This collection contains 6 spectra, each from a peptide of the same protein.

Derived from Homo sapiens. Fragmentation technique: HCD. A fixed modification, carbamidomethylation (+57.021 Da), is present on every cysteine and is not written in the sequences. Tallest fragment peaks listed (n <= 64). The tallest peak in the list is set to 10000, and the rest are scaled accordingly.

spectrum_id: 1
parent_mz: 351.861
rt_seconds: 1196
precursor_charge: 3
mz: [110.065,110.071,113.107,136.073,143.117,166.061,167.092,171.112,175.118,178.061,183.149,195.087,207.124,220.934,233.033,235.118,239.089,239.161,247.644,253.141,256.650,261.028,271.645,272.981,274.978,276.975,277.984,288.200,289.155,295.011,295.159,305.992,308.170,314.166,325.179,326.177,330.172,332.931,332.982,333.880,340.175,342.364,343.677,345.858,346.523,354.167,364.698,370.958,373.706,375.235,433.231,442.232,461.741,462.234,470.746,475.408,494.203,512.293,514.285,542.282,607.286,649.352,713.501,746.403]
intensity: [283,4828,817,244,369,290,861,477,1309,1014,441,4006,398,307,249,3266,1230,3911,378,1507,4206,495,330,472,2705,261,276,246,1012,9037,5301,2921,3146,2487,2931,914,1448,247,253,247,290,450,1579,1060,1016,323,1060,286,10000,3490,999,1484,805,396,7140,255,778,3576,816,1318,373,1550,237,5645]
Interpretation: LGHPHHSIR - 99%
Explained peaks: 175.118 y1; 288.200 y2; 375.235 y3; 512.293 y4; 256.650 y4++; 649.352 y5; 325.179 y5++; 746.403 y6; 373.706 y6++; 442.232 y7++; 295.159 y7+++; 470.746 y8++; 314.166 y8+++; 171.112 b2; 308.170 b3; 542.282 b5; 271.645 b5++; 340.175 b6++; 247.644 y4-H2O++; 364.698 y6-H2O++; 433.231 y7-H2O++; 461.741 y8-H2O++; 462.234 y8-NH3++; 143.117 a2; 514.285 a5; 345.858 parent-H2O+++; 167.092 internal GH-CO; 195.087 internal GH; 207.124 internal HP-CO; 235.118 internal HP; 110.071 Imm-H

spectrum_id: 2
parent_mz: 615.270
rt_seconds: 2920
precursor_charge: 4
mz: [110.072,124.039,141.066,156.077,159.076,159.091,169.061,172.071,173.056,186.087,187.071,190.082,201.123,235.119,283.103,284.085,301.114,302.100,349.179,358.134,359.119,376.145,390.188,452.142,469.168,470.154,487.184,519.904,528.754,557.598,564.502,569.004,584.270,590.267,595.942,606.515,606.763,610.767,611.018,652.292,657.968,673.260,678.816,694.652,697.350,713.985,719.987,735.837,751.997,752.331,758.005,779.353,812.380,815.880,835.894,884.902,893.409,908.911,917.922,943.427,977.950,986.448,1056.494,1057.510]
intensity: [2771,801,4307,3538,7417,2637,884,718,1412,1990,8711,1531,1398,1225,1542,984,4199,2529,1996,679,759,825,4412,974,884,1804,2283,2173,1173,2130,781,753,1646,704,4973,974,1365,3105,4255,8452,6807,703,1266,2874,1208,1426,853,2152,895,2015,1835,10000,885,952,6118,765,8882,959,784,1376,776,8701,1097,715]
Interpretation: GEDGQWDLSNYHLMDLGHPHH - 99%
Explained peaks: 156.077 y1; 390.188 y3; 584.270 y5; 697.350 y6; 349.179 y6++; 812.380 y7; 943.427 y8; 1056.494 y9; 528.754 y9++; 678.816 y11++; 735.837 y12++; 779.353 y13++; 519.904 y13+++; 835.894 y14++; 557.598 y14+++; 893.409 y15++; 595.942 y15+++; 986.448 y16++; 657.968 y16+++; 758.005 y19+++; 187.071 b2; 302.100 b3; 359.119 b4; 673.260 b6; 884.902 y15-NH3++; 169.061 b2-H2O; 284.085 b3-H2O; 469.168 b5-H2O; 470.154 b5-NH3; 159.076 a2; 610.767 parent-H2O++++; 611.018 parent-NH3++++; 173.056 internal DG; 186.087 internal GQ; 201.123 internal LS; 235.119 internal HP; 301.114 internal DGQ; 110.072 Imm-H; 159.091 Imm-W

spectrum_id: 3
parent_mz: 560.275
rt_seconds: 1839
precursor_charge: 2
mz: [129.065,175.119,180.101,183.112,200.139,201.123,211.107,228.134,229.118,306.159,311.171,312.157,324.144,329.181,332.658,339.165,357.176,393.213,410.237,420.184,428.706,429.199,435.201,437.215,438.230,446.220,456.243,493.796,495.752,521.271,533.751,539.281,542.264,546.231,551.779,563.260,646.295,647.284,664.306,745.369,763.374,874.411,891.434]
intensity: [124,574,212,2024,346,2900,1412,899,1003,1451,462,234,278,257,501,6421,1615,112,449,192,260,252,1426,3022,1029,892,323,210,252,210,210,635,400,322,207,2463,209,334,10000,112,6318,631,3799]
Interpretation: EVQVTQEMR - 99%
Explained peaks: 175.119 y1; 306.159 y2; 435.201 y3; 563.260 y4; 664.306 y5; 332.658 y5++; 763.374 y6; 891.434 y7; 446.220 y7++; 495.752 y8++; 229.118 b2; 357.176 b3; 456.243 b4; 546.231 y4-NH3; 646.295 y5-H2O; 647.284 y5-NH3; 324.144 y5-NH3++; 745.369 y6-H2O; 874.411 y7-NH3; 437.215 y7-H2O++; 211.107 b2-H2O; 339.165 b3-H2O; 438.230 b4-H2O; 539.281 b5-H2O; 201.123 a2; 329.181 a3; 200.139 internal VQ-CO; 228.134 internal VQ

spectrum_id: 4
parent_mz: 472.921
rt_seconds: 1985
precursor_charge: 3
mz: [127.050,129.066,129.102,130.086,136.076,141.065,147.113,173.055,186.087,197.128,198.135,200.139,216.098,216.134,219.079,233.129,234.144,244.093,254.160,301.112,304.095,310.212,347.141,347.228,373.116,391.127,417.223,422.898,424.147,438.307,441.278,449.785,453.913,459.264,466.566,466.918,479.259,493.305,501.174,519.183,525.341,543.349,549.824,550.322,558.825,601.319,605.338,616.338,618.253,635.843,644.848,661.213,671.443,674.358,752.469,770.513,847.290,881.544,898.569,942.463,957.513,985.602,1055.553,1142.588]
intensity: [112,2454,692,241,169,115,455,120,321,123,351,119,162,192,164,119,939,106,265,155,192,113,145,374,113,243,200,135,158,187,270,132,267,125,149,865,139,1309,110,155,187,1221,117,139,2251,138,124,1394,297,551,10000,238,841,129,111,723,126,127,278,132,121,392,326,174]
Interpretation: GAGDMSQVKPVLSK - 99%
Explained peaks: 147.113 y1; 234.144 y2; 347.228 y3; 543.349 y5; 671.443 y6; 770.513 y7; 898.569 y8; 449.785 y8++; 985.602 y9; 493.305 y9++; 558.825 y10++; 616.338 y11++; 644.848 y12++; 453.913 y13+++; 129.066 b2; 186.087 b3; 301.112 b4; 519.183 b6; 129.102 y1-H2O; 130.086 y1-NH3; 216.134 y2-H2O; 525.341 y5-H2O; 881.544 y8-NH3; 441.278 y8-NH3++; 549.824 y10-H2O++; 635.843 y12-H2O++; 501.174 b6-H2O; 466.918 parent-H2O+++; 173.055 internal GD; 197.128 internal PV; 216.098 internal SQ; 219.079 internal MS; 244.093 internal AGD; 304.095 internal GDM; 310.212 internal PVL; 391.127 internal GDMS; 438.307 internal KPVL; 550.322 y10-H2O++ M+1

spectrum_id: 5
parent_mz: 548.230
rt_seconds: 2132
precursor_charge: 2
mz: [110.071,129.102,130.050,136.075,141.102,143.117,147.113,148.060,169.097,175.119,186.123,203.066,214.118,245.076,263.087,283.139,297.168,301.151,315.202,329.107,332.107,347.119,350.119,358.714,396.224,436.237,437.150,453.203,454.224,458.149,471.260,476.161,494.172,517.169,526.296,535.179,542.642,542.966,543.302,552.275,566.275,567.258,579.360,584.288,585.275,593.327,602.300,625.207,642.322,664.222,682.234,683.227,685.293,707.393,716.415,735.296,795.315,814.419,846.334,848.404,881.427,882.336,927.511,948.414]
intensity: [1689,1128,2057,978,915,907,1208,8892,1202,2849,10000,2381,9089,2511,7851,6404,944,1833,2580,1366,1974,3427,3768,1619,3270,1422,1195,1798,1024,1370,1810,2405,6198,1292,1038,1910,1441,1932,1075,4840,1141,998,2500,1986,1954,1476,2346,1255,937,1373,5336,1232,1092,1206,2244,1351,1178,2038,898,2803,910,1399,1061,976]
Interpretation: NVSIGMGSSDE - 90%
Explained peaks: 148.060 y1; 263.087 y2; 350.119 y3; 437.150 y4; 494.172 y5; 625.207 y6; 682.234 y7; 795.315 y8; 214.118 b2; 301.151 b3; 471.260 b5; 602.300 b6; 948.414 b10; 130.050 y1-H2O; 245.076 y2-H2O; 332.107 y3-H2O; 476.161 y5-H2O; 664.222 y7-H2O; 283.139 b3-H2O; 396.224 b4-H2O; 454.224 b5-NH3; 584.288 b6-H2O; 585.275 b6-NH3; 186.123 a2; 203.066 internal SD; 347.119 internal GSSD

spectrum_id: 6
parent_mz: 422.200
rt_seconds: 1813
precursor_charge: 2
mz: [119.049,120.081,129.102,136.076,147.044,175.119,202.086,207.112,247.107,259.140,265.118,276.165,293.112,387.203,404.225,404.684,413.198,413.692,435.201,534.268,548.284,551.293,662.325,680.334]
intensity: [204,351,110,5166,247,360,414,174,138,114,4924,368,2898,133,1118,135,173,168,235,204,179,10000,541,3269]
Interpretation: YEFQTR - 90%
Explained peaks: 175.119 y1; 276.165 y2; 404.225 y3; 551.293 y4; 680.334 y5; 293.112 b2; 259.140 y2-NH3; 534.268 y4-NH3; 662.325 y5-H2O; 265.118 a2; 413.198 parent-H2O++; 413.692 parent-NH3++; 120.081 Imm-F; 136.076 Imm-Y

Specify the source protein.
C-Jun-amino-terminal kinase-interacting protein 3 (MAPK8IP3, Q9UPT6).

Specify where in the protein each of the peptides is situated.
YEFQTR (129-134), EVQVTQEMR (318-326), NVSIGMGSSDE (327-337), GEDGQWDLSNYHLMDLGHPHH (1027-1047), LGHPHHSIR (1042-1050), GAGDMSQVKPVLSK (1307-1320).

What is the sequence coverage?
Coverage by residue: 64 of 1336 (5%).